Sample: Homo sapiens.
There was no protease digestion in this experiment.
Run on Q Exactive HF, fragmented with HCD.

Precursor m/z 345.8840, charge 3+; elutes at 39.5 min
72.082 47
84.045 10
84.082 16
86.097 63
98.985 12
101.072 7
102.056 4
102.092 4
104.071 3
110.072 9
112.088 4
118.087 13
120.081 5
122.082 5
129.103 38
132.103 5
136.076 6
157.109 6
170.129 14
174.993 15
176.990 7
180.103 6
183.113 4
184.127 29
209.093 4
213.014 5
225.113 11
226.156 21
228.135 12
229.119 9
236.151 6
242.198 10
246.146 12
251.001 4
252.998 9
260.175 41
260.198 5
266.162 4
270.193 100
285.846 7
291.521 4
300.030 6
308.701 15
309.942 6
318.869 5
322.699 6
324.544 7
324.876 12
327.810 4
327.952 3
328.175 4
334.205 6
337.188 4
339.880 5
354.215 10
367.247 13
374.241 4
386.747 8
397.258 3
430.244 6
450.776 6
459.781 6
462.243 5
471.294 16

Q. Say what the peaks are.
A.
  118.087 y1
  246.146 y2
  374.241 y3
  471.294 y4
  236.151 y4++
  270.193 b2
  367.247 b3
  184.127 b3++
  459.781 b8++
  228.135 y2-H2O
  229.119 y2-NH3
  322.699 b6-H2O++
  386.747 b7-H2O++
  450.776 b8-H2O++
  242.198 a2
  339.880 prec-H2O+++
  226.156 int. PK
  354.215 int. PKQ
  72.082 immonium V
  84.045 immonium Q-NH3
  84.082 immonium K-NH3
  86.097 immonium L/I
  101.072 immonium Q
  112.088 immonium R-NH3

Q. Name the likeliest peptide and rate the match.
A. RLPPTPKQV
Estimated confidence: 0.99

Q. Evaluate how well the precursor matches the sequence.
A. Calculated m/z 345.8818 implies an error of +6.3 ppm.

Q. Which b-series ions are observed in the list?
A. b2, b3 and b8.

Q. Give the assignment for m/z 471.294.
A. You are looking at y4 at m/z 471.294, which corresponds to the last 4 residues (PKQV), charge 1+.